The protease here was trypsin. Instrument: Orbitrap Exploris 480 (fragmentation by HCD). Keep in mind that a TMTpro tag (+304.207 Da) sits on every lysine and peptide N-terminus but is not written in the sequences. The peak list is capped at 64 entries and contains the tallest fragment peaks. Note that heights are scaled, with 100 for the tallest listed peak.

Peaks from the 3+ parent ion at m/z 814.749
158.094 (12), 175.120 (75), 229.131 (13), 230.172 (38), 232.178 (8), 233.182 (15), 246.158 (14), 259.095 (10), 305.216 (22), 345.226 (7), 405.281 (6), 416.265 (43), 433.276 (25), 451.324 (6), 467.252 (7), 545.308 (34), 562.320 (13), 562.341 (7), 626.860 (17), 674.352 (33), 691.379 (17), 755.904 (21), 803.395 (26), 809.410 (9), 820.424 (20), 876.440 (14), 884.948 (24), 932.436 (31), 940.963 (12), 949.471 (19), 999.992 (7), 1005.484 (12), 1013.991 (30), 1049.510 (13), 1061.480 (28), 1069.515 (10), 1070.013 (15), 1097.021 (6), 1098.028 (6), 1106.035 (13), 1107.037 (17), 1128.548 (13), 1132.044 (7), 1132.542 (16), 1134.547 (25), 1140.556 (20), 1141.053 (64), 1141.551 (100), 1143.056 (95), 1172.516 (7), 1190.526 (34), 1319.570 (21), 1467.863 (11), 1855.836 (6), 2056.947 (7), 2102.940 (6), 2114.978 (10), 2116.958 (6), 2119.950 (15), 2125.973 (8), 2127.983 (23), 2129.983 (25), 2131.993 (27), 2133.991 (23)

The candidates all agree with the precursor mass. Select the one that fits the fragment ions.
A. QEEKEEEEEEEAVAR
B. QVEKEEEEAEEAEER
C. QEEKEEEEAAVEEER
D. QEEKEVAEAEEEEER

QEEKEEEEEEEAVAR, option A. The b and y ion matches total 25 for A, 5 for B, 18 for C and 12 for D.

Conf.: very high
Explained peaks:
158.094 y1-17
175.120 y1
229.131 y2-17
246.158 y2
259.095 EE internal
305.216 whole tag
345.226 y3
405.281 a1
416.265 y4
433.276 b1
545.308 y5
562.320 b2
562.341 b4^2+
626.860 b5^2+
674.352 y6
691.379 b6^2+
755.904 b7^2+
803.395 y7
820.424 b8^2+
876.440 y12^2+
884.948 b9^2+
932.436 y8
940.963 y13^2+
949.471 b10^2+
1005.484 y14^2+
1013.991 b11^2+
1049.510 b12^2+
1061.480 y9
1172.516 y10-18
1190.526 y10
1319.570 y11